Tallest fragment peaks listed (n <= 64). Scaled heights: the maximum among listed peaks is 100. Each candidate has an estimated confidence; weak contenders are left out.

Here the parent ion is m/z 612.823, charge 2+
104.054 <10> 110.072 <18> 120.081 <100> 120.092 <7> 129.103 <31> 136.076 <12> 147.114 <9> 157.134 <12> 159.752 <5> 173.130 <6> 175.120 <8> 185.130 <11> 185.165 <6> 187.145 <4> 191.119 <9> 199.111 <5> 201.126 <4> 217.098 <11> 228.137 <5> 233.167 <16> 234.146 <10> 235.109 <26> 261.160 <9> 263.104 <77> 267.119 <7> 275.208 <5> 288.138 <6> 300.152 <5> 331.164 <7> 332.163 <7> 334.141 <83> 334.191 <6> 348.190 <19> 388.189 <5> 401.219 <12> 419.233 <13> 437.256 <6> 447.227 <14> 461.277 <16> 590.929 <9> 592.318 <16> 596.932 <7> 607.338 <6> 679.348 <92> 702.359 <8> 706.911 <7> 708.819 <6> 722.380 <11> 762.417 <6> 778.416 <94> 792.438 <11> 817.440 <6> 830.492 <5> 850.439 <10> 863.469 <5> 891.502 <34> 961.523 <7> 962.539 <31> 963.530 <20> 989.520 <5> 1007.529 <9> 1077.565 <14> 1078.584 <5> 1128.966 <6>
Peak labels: 147.114: y1, 234.146: y2, 348.190: y3, 461.277: y4, 592.318: y5, 679.348: y6, 778.416: y7, 891.502: y8, 962.539: y9, 1077.565: y10, 263.104: b2, 334.141: b3, 447.227: b4, 129.103: y1-H2O, 331.164: y3-NH3, 235.109: a2, 419.233: a4, 157.134: internal AL-CO, 185.130: internal AL, 228.137: internal LN, 104.054: imm M, 120.081: imm F
Top hit: FDALVSMLNSK - 0.99
PTMs: none; Theoretical neutral mass: 1223.6220 Da; Intensity explained: 69%; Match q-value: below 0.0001; Source protein: Prokaryotic membrane lipoprotein lipid attachment site profile (DEACI_0900, A0A8S0X0P2); Stretches of unproven order: none

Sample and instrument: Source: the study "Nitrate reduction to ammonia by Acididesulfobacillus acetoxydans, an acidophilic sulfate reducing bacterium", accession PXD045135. The sample was obtained from Acididesulfobacillus acetoxydans. The sample: strain: DSM 29876; material: cells; medium: anoxic basal medium with glycerol and yeast extract; time: mid-exponential phase; treatment: nitrate as electron acceptor (20 mM nitrate). Proteolytic enzyme: trypsin. Run on Orbitrap Exploris 480, fragmented with HCD.